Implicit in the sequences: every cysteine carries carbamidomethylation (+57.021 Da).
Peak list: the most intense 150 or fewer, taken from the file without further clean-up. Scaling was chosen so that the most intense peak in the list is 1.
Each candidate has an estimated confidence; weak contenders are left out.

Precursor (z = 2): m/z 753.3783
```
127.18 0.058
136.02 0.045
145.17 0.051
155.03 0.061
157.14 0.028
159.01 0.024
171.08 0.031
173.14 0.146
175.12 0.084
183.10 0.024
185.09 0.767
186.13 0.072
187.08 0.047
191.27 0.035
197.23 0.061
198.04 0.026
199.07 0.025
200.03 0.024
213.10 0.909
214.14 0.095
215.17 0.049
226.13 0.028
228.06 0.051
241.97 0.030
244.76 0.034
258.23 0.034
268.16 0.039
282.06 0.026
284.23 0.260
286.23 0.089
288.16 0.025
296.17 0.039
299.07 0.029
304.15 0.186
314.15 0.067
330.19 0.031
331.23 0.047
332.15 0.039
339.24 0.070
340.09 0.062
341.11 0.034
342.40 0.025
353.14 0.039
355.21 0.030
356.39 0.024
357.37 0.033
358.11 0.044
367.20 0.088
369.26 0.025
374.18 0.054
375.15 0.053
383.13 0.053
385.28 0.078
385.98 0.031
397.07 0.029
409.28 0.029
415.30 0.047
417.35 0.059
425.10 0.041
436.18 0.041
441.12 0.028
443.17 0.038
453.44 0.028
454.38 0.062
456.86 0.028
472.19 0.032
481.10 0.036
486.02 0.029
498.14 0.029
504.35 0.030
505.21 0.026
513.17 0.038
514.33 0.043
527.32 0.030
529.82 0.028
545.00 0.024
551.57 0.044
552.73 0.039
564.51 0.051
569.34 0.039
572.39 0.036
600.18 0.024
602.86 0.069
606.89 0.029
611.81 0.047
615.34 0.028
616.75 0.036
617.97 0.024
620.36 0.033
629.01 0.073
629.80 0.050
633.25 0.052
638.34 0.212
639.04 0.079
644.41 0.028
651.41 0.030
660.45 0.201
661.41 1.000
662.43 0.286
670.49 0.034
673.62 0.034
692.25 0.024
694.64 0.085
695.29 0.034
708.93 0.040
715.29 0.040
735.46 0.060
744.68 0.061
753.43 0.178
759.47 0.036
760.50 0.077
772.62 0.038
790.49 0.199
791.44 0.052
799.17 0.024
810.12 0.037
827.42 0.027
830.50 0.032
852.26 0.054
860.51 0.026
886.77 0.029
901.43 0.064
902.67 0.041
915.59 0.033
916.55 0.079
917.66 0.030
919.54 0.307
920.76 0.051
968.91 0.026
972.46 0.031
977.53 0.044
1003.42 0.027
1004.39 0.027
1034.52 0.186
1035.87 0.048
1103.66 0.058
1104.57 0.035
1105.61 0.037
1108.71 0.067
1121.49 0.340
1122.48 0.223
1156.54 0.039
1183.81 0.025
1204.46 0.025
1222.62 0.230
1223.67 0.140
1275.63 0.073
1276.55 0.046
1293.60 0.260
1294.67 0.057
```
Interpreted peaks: 175.12 = y1, 304.15 = y2, 417.35 = y3, 661.41 = y5, 790.49 = y6, 919.54 = y7, 1034.52 = y8, 1121.49 = y9, 1222.62 = y10, 1293.60 = y11, 213.10 = b2, 284.23 = b3, 385.28 = b4, 157.14 = y1-H2O, 286.23 = y2-H2O, 644.41 = y5-NH3, 901.43 = y7-H2O, 1275.63 = y11-H2O, 638.34 = y11-H2O^2, 367.20 = b4-H2O, 454.38 = b5-H2O, 569.34 = b6-H2O, 827.42 = b8-H2O, 185.09 = a2, 662.43 = y5 13C, 791.44 = y6 13C, 1122.48 = y9 13C, 1223.67 = y10 13C, 1294.67 = y11 13C
Putative IDs:
* VLATSDEEPFIER [99%]
Modified residues: none
Molecular formula: C66H104N16O24
Monoisotopic mass: 1504.7409 Da
Precursor mass error: +0.7 ppm
From protein: Helix-turn-helix transcriptional regulator (BK022_13645, A0A1S1P4R0)
Measured neutral mass: 1504.742 Da
Order not shown by the fragments: V1-L2, P9-F10

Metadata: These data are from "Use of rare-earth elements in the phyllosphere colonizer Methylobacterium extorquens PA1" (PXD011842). The sample analysed here came from Methylorubrum extorquens PA1. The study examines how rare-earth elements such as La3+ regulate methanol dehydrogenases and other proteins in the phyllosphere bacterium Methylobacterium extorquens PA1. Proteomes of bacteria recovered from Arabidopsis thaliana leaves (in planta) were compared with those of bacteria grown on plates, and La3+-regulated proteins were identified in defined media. Sample conditions: strain: PA1; material: bacterial cells. The sample was digested using trypsin. Run on Orbitrap Fusion, fragmented with HCD. Fragment tolerance: 0.5 m/z.